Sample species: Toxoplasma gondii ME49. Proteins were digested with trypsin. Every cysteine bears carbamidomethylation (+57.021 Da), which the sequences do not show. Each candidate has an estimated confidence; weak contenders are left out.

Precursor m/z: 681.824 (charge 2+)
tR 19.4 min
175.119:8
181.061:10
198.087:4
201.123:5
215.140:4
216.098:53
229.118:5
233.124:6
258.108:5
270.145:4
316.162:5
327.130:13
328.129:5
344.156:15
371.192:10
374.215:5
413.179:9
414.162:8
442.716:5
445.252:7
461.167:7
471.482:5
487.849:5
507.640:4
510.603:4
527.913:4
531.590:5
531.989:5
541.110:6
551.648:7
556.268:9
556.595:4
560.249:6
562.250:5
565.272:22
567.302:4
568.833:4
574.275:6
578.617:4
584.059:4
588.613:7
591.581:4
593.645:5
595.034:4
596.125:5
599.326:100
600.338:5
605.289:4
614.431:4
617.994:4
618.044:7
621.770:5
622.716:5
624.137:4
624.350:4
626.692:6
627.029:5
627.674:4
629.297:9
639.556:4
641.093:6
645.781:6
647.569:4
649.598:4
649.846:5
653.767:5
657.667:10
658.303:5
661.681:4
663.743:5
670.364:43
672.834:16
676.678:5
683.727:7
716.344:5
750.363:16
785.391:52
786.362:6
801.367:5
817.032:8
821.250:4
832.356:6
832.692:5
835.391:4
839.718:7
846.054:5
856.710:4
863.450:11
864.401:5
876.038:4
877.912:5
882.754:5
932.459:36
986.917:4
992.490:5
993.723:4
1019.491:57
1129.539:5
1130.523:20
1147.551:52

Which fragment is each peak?
175.12 y1 +R
374.22 y3 +AQ
445.25 y4 +A
599.33 y6 +PG
670.36 y7 +A
785.39 y8 +D
932.46 y9 +F
1019.49 y10 +S
1147.55 y11 +Q
574.28 y11++
216.10 b2 +SQ
344.16 b3 +Q
1129.54 y11-H2O
1130.52 y11-NH3
565.27 y11-H2O++
629.30 y12-H2O++
198.09 b2-H2O
327.13 b3-NH3
413.18 b4-H2O
414.16 b4-NH3
560.25 b5-H2O
316.16 a3

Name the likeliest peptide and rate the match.
SQQSFDAPGAAQR [almost certain]

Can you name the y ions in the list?
y1, y3, y4, y6, y7, y8, y9, y10 and y11.

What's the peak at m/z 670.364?
That's y7 at m/z 670.364, in other words the last 7 residues (APGAAQR), charge 1+.

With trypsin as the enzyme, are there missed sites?
Zero missed sites.

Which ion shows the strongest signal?
The peak at m/z 599.326 is the ion y6, which here means the last 6 residues (PGAAQR), charge 1+.